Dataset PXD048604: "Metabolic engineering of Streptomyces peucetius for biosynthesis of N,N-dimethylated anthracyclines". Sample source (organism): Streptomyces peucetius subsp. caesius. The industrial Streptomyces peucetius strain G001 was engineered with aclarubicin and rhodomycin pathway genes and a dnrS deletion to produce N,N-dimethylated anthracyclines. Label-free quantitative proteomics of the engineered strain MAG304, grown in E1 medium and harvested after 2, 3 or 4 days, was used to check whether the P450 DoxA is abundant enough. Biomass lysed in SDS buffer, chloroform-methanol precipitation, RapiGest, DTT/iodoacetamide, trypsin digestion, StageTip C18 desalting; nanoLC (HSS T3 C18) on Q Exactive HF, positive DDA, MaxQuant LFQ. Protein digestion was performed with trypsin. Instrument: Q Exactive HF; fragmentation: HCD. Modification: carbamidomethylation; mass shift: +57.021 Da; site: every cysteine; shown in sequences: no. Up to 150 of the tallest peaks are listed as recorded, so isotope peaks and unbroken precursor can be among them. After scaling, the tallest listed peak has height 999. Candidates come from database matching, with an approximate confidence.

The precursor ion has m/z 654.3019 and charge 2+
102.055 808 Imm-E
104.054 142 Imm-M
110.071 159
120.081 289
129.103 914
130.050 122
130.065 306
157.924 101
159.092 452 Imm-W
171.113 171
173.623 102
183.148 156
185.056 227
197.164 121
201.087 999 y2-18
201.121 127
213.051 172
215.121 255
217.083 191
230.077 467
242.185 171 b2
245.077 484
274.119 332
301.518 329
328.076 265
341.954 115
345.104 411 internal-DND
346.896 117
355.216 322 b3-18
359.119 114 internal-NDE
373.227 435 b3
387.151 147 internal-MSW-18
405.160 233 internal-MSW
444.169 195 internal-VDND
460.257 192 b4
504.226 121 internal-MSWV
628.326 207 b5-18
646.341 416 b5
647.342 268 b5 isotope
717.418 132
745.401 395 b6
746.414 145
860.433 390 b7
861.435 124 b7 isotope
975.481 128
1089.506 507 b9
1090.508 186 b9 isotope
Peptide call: KLMSWVDNDEA
Estimated confidence: 0.99
Matched intensity: 55% | Bond coverage: 7 of 10 | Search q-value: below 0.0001